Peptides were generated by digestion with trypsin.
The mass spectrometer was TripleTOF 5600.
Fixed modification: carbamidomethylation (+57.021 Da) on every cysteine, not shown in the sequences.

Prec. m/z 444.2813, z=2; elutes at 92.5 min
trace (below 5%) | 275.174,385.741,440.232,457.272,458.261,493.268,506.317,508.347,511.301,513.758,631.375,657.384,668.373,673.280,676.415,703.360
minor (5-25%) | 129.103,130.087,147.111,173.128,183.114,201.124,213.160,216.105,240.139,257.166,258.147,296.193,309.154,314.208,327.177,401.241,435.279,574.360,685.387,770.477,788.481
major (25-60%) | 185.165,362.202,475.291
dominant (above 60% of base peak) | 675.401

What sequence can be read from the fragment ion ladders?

A precursor at m/z 444.2813 with charge 2+ means a neutral mass of 886.548 Da.

y ions: C-terminus first, starting mass water plus a proton (19.018):
y1 147.111: +128.093 = K
y2 275.174: +128.063 = Q
y3 362.202: +87.028 = S
y4 475.291: +113.089 = L/I
y5 574.360: +99.069 = V
y6 675.401: +101.041 = T
y7 788.481: +113.080 = L/I
Gap from the last y ion to MH+: 99.07 = V

b series, read from the N-terminus, beginning at a proton (1.007):
b2 213.160: +212.153 = a gap consistent with L/I + V
b3 314.208: +101.048 = T

The peptide comes out as VLTVISQK, calculated mass 886.549 Da. The steps do not tell L from I, so the letters chosen there are not shown by the ladders.

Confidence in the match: 0.99
Peak labels:
ion	m/z
y1-H2O	129.103
y1-NH3	130.087
y1	147.111
int. TV-CO	173.128
int. TV-H2O	183.114
a2	185.165
int. TV	201.124
b2	213.160
y2-NH3	258.147
y2	275.174
b3-H2O	296.193
b3	314.208
y3	362.202
y7-H2O++	385.741
int. TVIS	401.241
parent-H2O++	435.279
y4-H2O	457.272
y4-NH3	458.261
y4	475.291
b5-H2O	508.347
y5	574.360
y6-H2O	657.384
y6	675.401
y7-H2O	770.477
y7	788.481